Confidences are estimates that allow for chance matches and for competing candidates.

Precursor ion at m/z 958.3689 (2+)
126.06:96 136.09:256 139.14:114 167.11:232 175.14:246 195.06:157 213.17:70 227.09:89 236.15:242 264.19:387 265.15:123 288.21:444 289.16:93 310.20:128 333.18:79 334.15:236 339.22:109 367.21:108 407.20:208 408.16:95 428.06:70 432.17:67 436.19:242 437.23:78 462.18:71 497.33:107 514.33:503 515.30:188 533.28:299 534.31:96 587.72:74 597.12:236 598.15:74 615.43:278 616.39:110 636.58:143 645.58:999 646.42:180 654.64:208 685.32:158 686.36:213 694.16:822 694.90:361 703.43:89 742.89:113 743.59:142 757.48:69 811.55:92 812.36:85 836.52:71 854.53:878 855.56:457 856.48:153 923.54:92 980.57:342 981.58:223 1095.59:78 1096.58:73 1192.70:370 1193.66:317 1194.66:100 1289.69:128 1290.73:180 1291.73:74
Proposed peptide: S(ph)PS(ph)PPPDGS(ph)PAATPEIR
Est. probability: 99%
Other possibilities: none
PTMs: phosphorylation on S1, phosphorylation on S3 and phosphorylation on S9 | Chemical formula: C72H117N20O35P3 | Theoretical neutral mass: 1914.7203 Da | Precursor error: +1.5 ppm | Explained intensity: 58% | Cleavages seen: 9 of 16 | Organism: Mus musculus | Observed mass: 1914.723 Da | Order not shown by the fragments: S1-S3, P6-S9, P14-E15
Fragment assignments:
645.58: y13-H3PO4^2 or y12^2
854.53: y8
694.16: y14-H3PO4^2 or y13^2
514.33: y4
855.56: y8 isotope
288.21: y2
1192.70: y12-H3PO4
980.57: y10-H3PO4
615.43: y5
175.14: y1
334.15: b3-H3PO4
167.11: b2-H3PO4
981.58: y10-H3PO4 isotope
686.36: y6
515.30: y4 isotope
1290.73: y12
1289.69: y13-H3PO4
742.89: y14^2
616.39: y5 isotope
497.33: y4-NH3
923.54: y9-H3PO4
1095.59: y11-H3PO4
1291.73: y12 isotope
462.18: y9-H3PO4^2
836.52: y8-H2O
428.06: y8^2
757.48: y7
432.17: b3

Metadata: The sample derives from Mus musculus. Which instrument? Orbitrap Fusion Lumos. Low-resolution MS/MS; allow 0.5 m/z on fragment masses.